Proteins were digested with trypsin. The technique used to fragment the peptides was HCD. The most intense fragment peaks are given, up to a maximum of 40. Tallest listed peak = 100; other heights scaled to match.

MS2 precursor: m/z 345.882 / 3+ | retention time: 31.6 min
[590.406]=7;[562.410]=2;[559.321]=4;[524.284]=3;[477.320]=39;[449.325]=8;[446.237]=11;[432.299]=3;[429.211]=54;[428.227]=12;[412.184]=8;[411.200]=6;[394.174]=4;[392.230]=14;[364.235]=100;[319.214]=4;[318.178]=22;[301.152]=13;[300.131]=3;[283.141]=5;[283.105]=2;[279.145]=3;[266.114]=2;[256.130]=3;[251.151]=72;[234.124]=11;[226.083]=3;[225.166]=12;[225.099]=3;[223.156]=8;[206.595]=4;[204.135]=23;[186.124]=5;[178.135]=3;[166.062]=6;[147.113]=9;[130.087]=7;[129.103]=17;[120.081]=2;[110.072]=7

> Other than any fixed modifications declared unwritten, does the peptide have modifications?
No modification to report.

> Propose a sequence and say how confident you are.
LHILLQNGK
Confidence: 99%

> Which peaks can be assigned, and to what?
110.072 immonium H | 129.103 y1-H2O | 130.087 y1-NH3 | 147.113 y1 | 186.124 y2-H2O | 204.135 y2 | 223.156 a2 | 251.151 b2 | 300.131 int. QNG | 301.152 y3-NH3 | 318.178 y3 | 364.235 b3 | 428.227 y4-H2O | 429.211 y4-NH3 | 446.237 y4 | 449.325 a4 | 477.320 b4 | 559.321 y5 | 562.410 a5 | 590.406 b5